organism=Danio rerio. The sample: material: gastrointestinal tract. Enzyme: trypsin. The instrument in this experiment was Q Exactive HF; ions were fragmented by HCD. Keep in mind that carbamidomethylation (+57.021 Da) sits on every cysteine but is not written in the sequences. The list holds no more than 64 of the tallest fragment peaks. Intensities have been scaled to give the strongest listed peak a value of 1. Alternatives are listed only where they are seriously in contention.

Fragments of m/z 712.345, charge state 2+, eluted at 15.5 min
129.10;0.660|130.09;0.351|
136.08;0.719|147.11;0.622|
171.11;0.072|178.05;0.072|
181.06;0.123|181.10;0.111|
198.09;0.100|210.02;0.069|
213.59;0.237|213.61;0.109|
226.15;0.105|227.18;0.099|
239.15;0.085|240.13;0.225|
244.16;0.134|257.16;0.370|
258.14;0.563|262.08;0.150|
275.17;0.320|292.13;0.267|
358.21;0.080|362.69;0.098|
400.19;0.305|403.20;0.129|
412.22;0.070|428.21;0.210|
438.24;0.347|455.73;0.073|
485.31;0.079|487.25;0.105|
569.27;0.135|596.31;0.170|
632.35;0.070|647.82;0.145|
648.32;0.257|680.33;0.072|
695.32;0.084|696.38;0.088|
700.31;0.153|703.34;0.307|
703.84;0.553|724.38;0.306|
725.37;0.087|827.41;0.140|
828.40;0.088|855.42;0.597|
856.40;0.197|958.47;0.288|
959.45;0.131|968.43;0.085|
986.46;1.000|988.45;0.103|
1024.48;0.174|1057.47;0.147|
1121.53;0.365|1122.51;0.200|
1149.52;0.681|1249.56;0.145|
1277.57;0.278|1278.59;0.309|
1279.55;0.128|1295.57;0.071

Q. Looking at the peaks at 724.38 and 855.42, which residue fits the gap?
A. They sit 131.04 apart, and that matches methionine (M) (residue mass 131.04).

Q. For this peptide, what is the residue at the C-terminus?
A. K, lysine.

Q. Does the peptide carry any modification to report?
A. No modification to report.

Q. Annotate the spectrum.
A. 129.10: y1-H2O, 130.09: y1-NH3, 136.08: imm(Y), 147.11: y1, 257.16: y2-H2O, 258.14: y2-NH3, 275.17: y2, 292.13: internal YQ, 362.69: b6(2+), 400.19: b3, 428.21: b7(2+), 438.24: y3, 569.27: y4, 596.31: b5, 647.82: y10(2+), 696.38: a6, 700.31: y5, 703.34: precursor-H2O(2+), 703.84: precursor-NH3(2+), 724.38: b6, 855.42: b7, 968.43: b8-H2O, 986.46: b8, 1024.48: y8, 1149.52: b9, 1277.57: b10

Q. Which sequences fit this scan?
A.
- ENRPVQMMYQK, probability 99%

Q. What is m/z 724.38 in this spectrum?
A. The annotation at m/z 724.38 is b6, which stands for the first 6 residues (ENRPVQ), charge 1+.